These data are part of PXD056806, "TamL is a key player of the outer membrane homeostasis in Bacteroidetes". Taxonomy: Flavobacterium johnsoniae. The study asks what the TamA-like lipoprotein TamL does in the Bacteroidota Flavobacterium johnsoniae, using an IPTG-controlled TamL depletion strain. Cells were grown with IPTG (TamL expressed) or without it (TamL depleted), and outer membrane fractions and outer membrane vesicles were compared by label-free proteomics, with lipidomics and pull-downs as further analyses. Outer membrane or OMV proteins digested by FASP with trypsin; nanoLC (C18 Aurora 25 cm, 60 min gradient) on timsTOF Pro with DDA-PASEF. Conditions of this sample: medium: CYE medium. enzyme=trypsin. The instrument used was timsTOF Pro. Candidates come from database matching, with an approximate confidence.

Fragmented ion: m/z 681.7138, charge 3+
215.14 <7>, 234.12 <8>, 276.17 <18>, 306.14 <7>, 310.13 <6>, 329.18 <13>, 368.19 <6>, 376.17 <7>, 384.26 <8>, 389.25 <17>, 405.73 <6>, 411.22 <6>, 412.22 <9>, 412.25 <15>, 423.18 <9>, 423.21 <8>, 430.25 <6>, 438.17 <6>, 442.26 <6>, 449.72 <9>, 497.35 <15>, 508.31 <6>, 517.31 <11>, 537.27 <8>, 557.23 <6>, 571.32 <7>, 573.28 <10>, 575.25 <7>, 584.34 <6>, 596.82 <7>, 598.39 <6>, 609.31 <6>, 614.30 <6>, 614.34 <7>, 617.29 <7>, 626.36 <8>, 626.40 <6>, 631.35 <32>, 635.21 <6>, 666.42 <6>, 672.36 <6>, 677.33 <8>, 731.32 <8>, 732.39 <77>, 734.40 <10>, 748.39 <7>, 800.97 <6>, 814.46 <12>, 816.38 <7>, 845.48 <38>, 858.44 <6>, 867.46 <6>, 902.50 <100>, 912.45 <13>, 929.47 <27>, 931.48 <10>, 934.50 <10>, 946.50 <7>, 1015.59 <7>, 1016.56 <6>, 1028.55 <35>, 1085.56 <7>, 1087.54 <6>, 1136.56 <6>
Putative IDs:
  AIINITGMDVLGLTNQLTR [99%]
Molecular formula: C88H155N25O28S
Calculated monoisotopic mass: 2042.1194 Da
Matched intensity: 58%
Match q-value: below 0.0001
Neutral mass: 2042.120 Da
What each peak is:
internal IT	215.14
y2	276.17
a4	384.26
y3	389.25
b4	412.25
b5-NH3	508.31
y4	517.31
a6	598.39
y5-NH3	614.34
b6	626.40
y5	631.35
y12-NH3^2	672.36
y6	732.39
b8	814.46
y7	845.48
y8	902.50
b9-NH3	912.45
b9	929.47
y9	1015.59
b10	1028.55